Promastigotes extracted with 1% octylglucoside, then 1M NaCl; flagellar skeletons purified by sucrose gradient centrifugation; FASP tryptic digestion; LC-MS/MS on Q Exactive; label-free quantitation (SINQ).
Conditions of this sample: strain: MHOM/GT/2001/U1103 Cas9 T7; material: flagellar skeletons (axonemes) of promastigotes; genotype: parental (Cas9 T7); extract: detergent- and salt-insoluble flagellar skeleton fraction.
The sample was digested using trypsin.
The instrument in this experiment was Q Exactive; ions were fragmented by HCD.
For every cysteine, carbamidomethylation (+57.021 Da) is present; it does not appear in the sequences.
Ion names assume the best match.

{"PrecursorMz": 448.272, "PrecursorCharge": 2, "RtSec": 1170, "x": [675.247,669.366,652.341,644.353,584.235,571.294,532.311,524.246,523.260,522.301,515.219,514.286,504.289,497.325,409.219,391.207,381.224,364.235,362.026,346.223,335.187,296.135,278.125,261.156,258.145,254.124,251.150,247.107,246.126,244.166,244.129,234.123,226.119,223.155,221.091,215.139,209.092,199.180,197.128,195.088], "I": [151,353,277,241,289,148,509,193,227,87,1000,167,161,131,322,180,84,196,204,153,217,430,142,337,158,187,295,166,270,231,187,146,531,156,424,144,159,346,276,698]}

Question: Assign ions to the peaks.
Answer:
- 532.311: y5
- 296.135: HGT internal
- 669.366: y6
- 199.180: a2
- 261.156: y2
- 409.219: LHGT internal
- 652.341: y6-NH3
- 335.187: y6²⁺
- 364.235: b3
- 244.129: y2-NH3
- 504.289: b5-H2O
- 258.145: y5-NH3²⁺
- 346.223: b3-H2O
- 278.125: HGT-H2O internal
- 522.301: b5

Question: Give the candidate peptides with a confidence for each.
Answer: LLHGTLNK (confidence 0.99)

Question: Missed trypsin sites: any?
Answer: Missed cleavages: none.

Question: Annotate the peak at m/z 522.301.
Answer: Peak at m/z 522.301, assigned b5: the first 5 residues (LLHGT), charge 1+.

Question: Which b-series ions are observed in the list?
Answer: b3 and b5.

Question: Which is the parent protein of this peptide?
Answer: MIF4G domain-containing protein (LMXM_16_1600, E9AQX3), residues 62 to 69.